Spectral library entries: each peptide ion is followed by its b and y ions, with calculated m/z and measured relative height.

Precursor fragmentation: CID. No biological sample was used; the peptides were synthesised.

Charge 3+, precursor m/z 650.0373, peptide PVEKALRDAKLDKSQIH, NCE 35
197.128 2 b2
269.161 2 y2
306.677 1 y5++
326.171 3 b3
364.190 1 y6++
397.219 1 y3
420.732 3 y7++
454.266 2 b4
455.261 4 b8++
484.251 7 y4
490.780 3 b9++
520.298 27 y9++
525.303 1 b5
554.827 20 b10++
577.812 1 y10++
611.369 11 b11++
612.346 14 y5
638.387 8 b6
668.883 18 b12++
712.404 4 y12++
727.373 9 y6
732.930 8 b13++
747.923 12 y13++
776.446 2 b14++
794.488 2 b7
811.970 17 y14++
840.457 24 y7
840.476 24 b15++
876.492 36 y15++
897.018 100 b16++
909.515 23 b8
926.026 6 y16++
968.552 1 y8
980.552 3 b9
1039.589 2 y9
1108.647 3 b10
1154.616 1 y10
1221.731 1 b11
1310.718 1 y11
1336.758 1 b12
1464.853 1 b13
1551.885 1 b14

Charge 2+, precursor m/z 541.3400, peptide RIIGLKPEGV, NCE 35
175.108 1 y2
265.153 1 y5++
270.192 2 b2
304.150 1 y3
341.242 1 b6++
350.205 1 y7++
383.277 12 b3
389.769 6 b7++
401.203 55 y4
440.298 5 b4
454.290 23 b8++
463.289 2 y9++
482.801 12 b9++
529.298 10 y5
553.382 28 b5
642.382 1 y6
681.477 100 b6
699.404 3 y7
778.530 1 b7
812.488 2 y8
907.572 1 b8
925.572 2 y9
964.594 1 b9

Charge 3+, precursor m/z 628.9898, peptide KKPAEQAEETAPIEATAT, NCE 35
191.103 1 y2
213.147 1 b4++
257.197 1 b2
277.668 1 b5++
292.150 1 y3
341.698 1 b6++
354.250 1 b3
363.187 1 y4
377.216 3 b7++
425.287 1 b4
441.738 11 b8++
492.230 1 y5
506.259 24 b9++
554.330 2 b5
556.783 28 b10++
592.301 100 b11++
605.314 1 y6
682.388 1 b6
697.370 8 b13++
702.367 4 y7
753.425 3 b7
761.891 11 b14++
773.404 1 y8
797.410 14 b15++
847.933 57 b16++
874.452 3 y9
878.934 1 y17++
882.468 2 b8
883.452 82 b17++
1003.494 1 y10
1011.511 2 b9
1112.558 1 b10
1132.537 1 y11
1183.595 4 b11
1203.574 1 y12
1393.732 1 b13

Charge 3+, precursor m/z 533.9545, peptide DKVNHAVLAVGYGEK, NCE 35
167.092 1 y3++
172.102 1 b3++
229.124 1 b4++
244.129 3 b2
248.624 1 y4++
276.155 1 y2
277.134 1 y5++
297.653 20 b5++
326.669 5 y6++
333.172 44 b6++
333.177 44 y3
343.198 2 b3
362.187 3 y7++
382.706 80 b7++
418.729 17 y8++
439.248 52 b8++
457.241 3 b4
468.263 9 y9++
474.767 67 b9++
496.240 47 y4
503.782 5 y10++
524.301 45 b10++
553.262 100 y5
572.311 6 y11++
594.299 15 b5
629.333 7 y12++
634.343 10 b12++
652.330 72 y6
662.854 2 b13++
665.337 18 b6
678.867 49 y13++
723.367 90 y7
727.375 11 b14++
742.915 1 y14++
764.405 16 b7
836.451 90 y8
877.489 6 b8
935.520 33 y9
948.526 7 b9
1006.557 5 y10
1047.595 1 b10
1104.616 1 b11
1143.616 1 y11
1257.659 1 y12
1267.679 1 b12
1324.701 1 b13

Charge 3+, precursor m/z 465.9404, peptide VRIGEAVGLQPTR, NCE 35
175.119 2 y1
185.134 1 b3++
187.113 4 y3++
251.143 5 y4++
256.177 1 b2
276.167 1 y2
278.166 1 b5++
307.685 6 y5++
313.685 3 b6++
336.195 18 y6++
363.219 17 b7++
369.261 1 b3
373.219 68 y3
385.730 7 y7++
391.730 9 b8++
421.248 1 y8++
426.282 1 b4
448.272 42 b9++
501.278 39 y4
512.301 100 b10++
514.280 1 y10++
555.325 2 b5
560.827 1 b11++
570.822 1 y11++
611.351 3 b12++
614.362 7 y5
626.362 13 b6
648.873 1 y12++
671.383 25 y6
725.430 19 b7
770.452 1 y7
782.452 10 b8
841.489 1 y8
895.536 3 b9
970.532 1 y9
1023.595 2 b10
1027.553 1 y10

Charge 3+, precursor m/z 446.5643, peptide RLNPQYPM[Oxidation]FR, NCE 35
175.119 14 y1
235.115 1 y3++
241.148 2 b4++
270.192 3 b2
283.641 43 y4++
305.177 38 b5++
322.187 4 y2
365.173 14 y5++
384.235 36 b3
386.709 65 b6++
429.202 27 y6++
435.235 9 b7++
469.223 3 y3
477.729 14 y7++
481.288 1 b4
534.750 2 y8++
566.276 100 y4
582.287 4 b9++
591.292 1 y9++
609.347 42 b5
729.339 23 y5
772.410 13 b6
857.397 1 y6
1016.498 1 b8

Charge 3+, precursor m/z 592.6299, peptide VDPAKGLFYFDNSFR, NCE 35
175.119 1 y1
215.103 7 b2
256.147 1 b5++
262.135 1 y4++
312.155 1 b3
319.648 1 y5++
322.187 1 y2
341.200 1 b7++
383.193 1 b4
393.182 3 y6++
409.219 2 y3
414.734 1 b8++
474.714 3 y7++
496.266 4 b9++
511.287 1 b5
523.262 4 y4
548.248 2 y8++
568.309 1 b6
569.800 5 b10++
627.314 2 b11++
633.301 1 y10++
638.289 8 y5
681.393 1 b7
684.335 1 b12++
697.349 1 y11++
727.851 2 b13++
732.867 1 y12++
781.394 100 y13++
785.358 6 y6
801.385 1 b14++
828.461 3 b8
838.907 4 y14++
948.421 1 y7
991.525 3 b9
1095.489 1 y8
1138.593 1 b10
1265.595 1 y10

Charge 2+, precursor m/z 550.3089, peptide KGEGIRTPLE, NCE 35
186.124 3 b2
243.140 2 b5++
261.145 10 y2
308.177 1 y5++
315.166 6 b3
321.190 1 b6++
358.197 9 y3
372.188 3 b4
393.229 1 y7++
420.240 7 b8++
457.751 3 y8++
459.245 11 y4
476.782 69 b9++
485.272 23 b5
486.261 10 y9++
615.346 26 y5
641.373 8 b6
728.430 9 y6
742.421 12 b7
785.452 38 y7
839.473 11 b8
914.494 21 y8
952.557 20 b9
971.516 100 y9